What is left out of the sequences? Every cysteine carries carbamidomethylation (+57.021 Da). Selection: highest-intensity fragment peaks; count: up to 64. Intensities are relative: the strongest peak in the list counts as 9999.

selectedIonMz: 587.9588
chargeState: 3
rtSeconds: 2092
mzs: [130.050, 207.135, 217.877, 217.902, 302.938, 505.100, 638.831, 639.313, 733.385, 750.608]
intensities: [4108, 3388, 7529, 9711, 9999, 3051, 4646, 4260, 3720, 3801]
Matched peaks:
733.385  y7
638.831  y12 2+
130.050  b1 +(+42.01)-S
Peptide call: (+42.01)-SENLDKSNVNEAGKSK
Certainty: 55%
Alternatives: -
Measured neutral mass: 1760.855 Da

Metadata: Species sampled: Homo sapiens. Sample details: strain: HEK293; material: cells; extract: FLAG immunoprecipitation. The digesting enzyme was trypsin. MS instrument: Q Exactive HF | fragmentation: HCD.